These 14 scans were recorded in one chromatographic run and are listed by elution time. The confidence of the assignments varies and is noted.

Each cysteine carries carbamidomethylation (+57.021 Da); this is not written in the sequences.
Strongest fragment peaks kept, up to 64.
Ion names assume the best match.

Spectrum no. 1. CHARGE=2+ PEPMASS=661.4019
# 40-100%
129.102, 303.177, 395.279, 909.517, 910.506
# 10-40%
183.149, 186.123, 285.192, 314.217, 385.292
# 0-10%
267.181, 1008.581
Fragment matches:
186.12,b2
285.19,internal GKV
303.18,y2
314.22,b3
395.28,b4-H2O
909.52,y8
1008.58,y9
Sequence: KGKVPAPIIDQR
Assignment confidence: good, 90%
Not ruled out: none close
Modified residues: none
Monoisotopic mass: 1320.7878 Da
Bond coverage: 4 of 11
Neutral mass: 1320.789 Da
Stretches of unproven order: K1-G2, P5-D10, Q11-R12

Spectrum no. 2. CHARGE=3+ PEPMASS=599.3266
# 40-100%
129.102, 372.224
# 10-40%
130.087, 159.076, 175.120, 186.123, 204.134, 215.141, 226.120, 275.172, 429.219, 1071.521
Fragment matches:
129.10,y1-H2O
130.09,y1-NH3
159.08,b2
186.12,y2-H2O
204.13,y2
226.12,internal PQ
275.17,y3
372.22,y4
429.22,b4
Sequence: TGRNPQTGEEIKIPAGK
Assignment confidence: good, 90%
Not ruled out: none close
Modified residues: none
Monoisotopic mass: 1794.9588 Da
Bond coverage: 5 of 16
Neutral mass: 1794.958 Da
Stretches of unproven order: T1-G2, R3-N4, P5-I13, G16-K17

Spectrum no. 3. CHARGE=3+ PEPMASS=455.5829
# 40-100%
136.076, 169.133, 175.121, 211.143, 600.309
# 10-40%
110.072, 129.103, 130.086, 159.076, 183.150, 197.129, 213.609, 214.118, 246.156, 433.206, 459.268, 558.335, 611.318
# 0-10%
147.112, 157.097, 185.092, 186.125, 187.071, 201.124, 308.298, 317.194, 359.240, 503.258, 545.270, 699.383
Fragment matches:
136.08,imm. Y
175.12,y1
246.16,y2
433.21,internal PTAY
459.27,y4
545.27,b5
558.34,y5
Sequence: M(+15.99)KPTAYVVNVAR
Assignment confidence: good, 90%
Not ruled out: none close
Modified residues: oxidation on M1
Monoisotopic mass: 1363.7282 Da
Bond coverage: 5 of 11
Neutral mass: 1363.727 Da
Stretches of unproven order: M1-A5, Y6-V7, N9-V10

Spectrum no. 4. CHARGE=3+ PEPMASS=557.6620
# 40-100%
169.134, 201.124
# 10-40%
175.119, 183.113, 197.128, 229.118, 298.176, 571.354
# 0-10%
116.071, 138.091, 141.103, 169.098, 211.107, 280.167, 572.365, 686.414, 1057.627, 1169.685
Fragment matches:
141.10,internal AP-CO
169.10,internal AP
169.13,internal PV-CO
175.12,y1
197.13,internal PV
201.12,a2
211.11,b2-H2O
229.12,b2
280.17,internal PVT-H2O
298.18,internal PVT
571.35,y5
686.41,y12 2+
1057.63,y9-NH3
Sequence: EVAPVTPLHRPTVVR
Assignment confidence: good, 90%
Not ruled out: none close
Modified residues: none
Monoisotopic mass: 1669.9628 Da
Bond coverage: 4 of 14
Neutral mass: 1669.964 Da
Stretches of unproven order: E1-V2, P4-R10, P11-V14

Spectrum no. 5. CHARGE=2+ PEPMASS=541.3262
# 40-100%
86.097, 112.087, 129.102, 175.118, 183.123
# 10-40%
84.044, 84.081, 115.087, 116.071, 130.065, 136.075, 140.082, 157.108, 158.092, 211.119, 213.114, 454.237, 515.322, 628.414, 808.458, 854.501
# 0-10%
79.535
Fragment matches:
84.04,imm. E-H2O
86.10,imm. L/I
112.09,imm. R-NH3
157.11,y1-H2O
158.09,y1-NH3
175.12,y1
211.12,b2-NH3
454.24,b4
515.32,y5
628.41,y6
808.46,b8
854.50,y8
Sequence: RAPEILAGVR
Assignment confidence: firm, 99%
Not ruled out: none close
Modified residues: none
Monoisotopic mass: 1080.6404 Da
Bond coverage: 5 of 9
Neutral mass: 1080.638 Da
Stretches of unproven order: R1-A2, P3-E4, L6-G8

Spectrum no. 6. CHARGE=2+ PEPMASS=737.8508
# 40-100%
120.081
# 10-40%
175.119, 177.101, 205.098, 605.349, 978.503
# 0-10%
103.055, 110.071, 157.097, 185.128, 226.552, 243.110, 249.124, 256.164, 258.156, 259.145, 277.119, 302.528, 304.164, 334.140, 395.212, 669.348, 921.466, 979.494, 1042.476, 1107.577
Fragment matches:
110.07,imm. H
120.08,imm. F
157.10,b2
175.12,y1
177.10,internal GF-CO
205.10,internal GF
243.11,internal GGQ
249.12,internal FE-CO
258.16,y2-CH4SO
277.12,internal FE
304.16,b3
334.14,internal GFE
395.21,y3-CH4SO
605.35,y5-CH4SO
669.35,y5
921.47,y8-CH4SO
1042.48,y9
Sequence: VGFEGGQMPLHM(+15.99)R
Assignment confidence: good, 85%
Not ruled out: another sequence or form [speculative, 15%]
Modified residues: oxidation on M12
Monoisotopic mass: 1473.6857 Da
Bond coverage: 5 of 12
Neutral mass: 1473.687 Da
Stretches of unproven order: V1-G2, G5-M8, P9-M12

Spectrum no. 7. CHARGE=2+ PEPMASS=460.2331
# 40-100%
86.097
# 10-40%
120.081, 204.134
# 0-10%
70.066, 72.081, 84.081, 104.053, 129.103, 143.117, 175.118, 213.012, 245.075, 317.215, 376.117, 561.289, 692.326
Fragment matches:
84.08,imm. K-NH3
86.10,imm. L/I
104.05,imm. M
129.10,y1-H2O
204.13,y2
245.08,internal DE
317.22,y3
376.12,internal MDE
561.29,y5
692.33,y6
Sequence: GGLMDELGK
Assignment confidence: firm, 99%
Not ruled out: none close
Modified residues: none
Monoisotopic mass: 918.4481 Da
Bond coverage: 4 of 8
Source protein: Signal recognition particle receptor FtsY (ftsY, A0A4Y3QR72)
Location: 189-197
Neutral mass: 918.452 Da
Stretches of unproven order: G1-L3, D5-E6, G8-K9

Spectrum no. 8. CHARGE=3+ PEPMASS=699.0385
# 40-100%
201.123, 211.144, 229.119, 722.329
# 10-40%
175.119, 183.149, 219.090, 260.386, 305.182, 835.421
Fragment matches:
183.15,internal PL-CO
201.12,a2
211.14,internal PL
229.12,b2
305.18,y3
722.33,y7
835.42,y8
Sequence: VEGVSVHAIGTPLITNSDGTK
Assignment confidence: tentative, 60%
Not ruled out: another sequence or form [tentative, 40%]
Neutral mass: 2094.094 Da

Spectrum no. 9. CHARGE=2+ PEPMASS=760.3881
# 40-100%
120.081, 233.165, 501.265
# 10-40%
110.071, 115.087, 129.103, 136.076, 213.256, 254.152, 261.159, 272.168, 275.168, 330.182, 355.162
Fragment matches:
120.08,imm. F
129.10,y1-H2O
233.17,a2
261.16,b2
275.17,y2
330.18,b3-H2O
355.16,internal PEQ
501.27,y4
Sequence: FLSALEGVSDPEQK
Assignment confidence: tentative, 60%
Not ruled out: another sequence or form [tentative, 40%]
Neutral mass: 1518.762 Da

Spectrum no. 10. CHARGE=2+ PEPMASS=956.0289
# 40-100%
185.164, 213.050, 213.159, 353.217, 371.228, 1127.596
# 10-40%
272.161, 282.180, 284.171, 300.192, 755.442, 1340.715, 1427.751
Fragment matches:
185.16,a2
213.16,b2
272.16,internal ISA
282.18,b3-H2O
284.17,y2
300.19,b3
353.22,b4-H2O
371.23,b4
755.44,y7
1127.60,y11
1340.72,y14
1427.75,y15
Sequence: VISALSGGVDSAVSTALVHK
Assignment confidence: good, 90%
Not ruled out: none close
Modified residues: none
Monoisotopic mass: 1910.0473 Da
Bond coverage: 8 of 19
Source protein: Glutamine-hydrolyzing GMP synthase (guaA, A0ACD4B9A3)
Location: 225-244
Neutral mass: 1910.043 Da
Stretches of unproven order: V1-I2, G7-V9, D10-V13, S14-V18, H19-K20

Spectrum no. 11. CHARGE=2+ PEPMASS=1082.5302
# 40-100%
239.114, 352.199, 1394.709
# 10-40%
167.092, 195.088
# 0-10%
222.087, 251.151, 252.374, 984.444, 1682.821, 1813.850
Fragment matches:
239.11,b2
251.15,internal HL
352.20,b3
984.44,y9
1394.71,y13
Sequence: THLMDATPVTLGQEFGGYAR
Assignment confidence: tentative, 60%
Not ruled out: another sequence or form [tentative, 40%]
Neutral mass: 2163.046 Da

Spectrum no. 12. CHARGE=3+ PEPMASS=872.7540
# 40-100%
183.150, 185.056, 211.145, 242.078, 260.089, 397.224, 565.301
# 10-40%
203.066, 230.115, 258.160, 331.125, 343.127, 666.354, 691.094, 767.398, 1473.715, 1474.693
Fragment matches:
183.15,internal PL-CO
185.06,b2-H2O
203.07,b2
211.15,internal PL
230.12,internal GAT
242.08,b3-H2O
260.09,b3
331.13,b4
397.22,internal PLW
565.30,y5
666.35,y6
767.40,y7
1473.72,y14
Sequence: DSGATPLWVTDPMHGNGITTPTGYK
Assignment confidence: good, 90%
Not ruled out: none close
Modified residues: none
Monoisotopic mass: 2615.2326 Da
Bond coverage: 7 of 24
Neutral mass: 2615.240 Da
Stretches of unproven order: D1-S2, T5-D11, P12-I18, P21-K25

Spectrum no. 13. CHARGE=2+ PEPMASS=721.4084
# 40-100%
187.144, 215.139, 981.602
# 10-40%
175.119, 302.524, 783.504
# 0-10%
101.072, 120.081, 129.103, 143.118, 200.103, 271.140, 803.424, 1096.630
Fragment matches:
175.12,y1
187.14,a2
215.14,b2
783.50,y7
981.60,y9
1096.63,y10
Sequence: TLMDPTPTILALR
Assignment confidence: good, 90%
Not ruled out: none close
Modified residues: none
Monoisotopic mass: 1440.8010 Da
Bond coverage: 5 of 12
Neutral mass: 1440.802 Da
Stretches of unproven order: T1-L2, P5-T6, P7-L12

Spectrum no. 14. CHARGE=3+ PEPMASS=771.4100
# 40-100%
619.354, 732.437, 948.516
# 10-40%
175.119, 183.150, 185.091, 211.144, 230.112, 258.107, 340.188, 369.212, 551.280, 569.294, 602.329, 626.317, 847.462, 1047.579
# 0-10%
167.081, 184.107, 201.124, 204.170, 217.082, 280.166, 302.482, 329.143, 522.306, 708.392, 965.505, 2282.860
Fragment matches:
167.08,internal PS-H2O
175.12,y1
183.15,internal PL-CO
185.09,internal PS
201.12,internal SL
211.14,internal PL
217.08,internal TD
230.11,b3
258.11,internal AAD
329.14,internal AAAD
340.19,internal PLE
369.21,internal PSLA
522.31,y4
551.28,b6-H2O
569.29,b6
602.33,y5-NH3
619.35,y5
732.44,y6
847.46,y7
948.52,y8
1047.58,y9
Sequence: GATPLEPSLAAADAVTDIPSFLR
Assignment confidence: good, 90%
Not ruled out: none close
Modified residues: none
Monoisotopic mass: 2311.2060 Da
Bond coverage: 9 of 22
Neutral mass: 2311.208 Da
Stretches of unproven order: G1-T3, P4-E6, P7-A14, S20-L22

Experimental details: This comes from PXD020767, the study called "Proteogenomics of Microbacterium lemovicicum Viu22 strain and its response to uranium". The sample comes from Microbacterium sp. LEw-1055. Sample details: strain: Viu22. Proteins were cut into peptides with trypsin. Analysis was carried out on Q Exactive HF.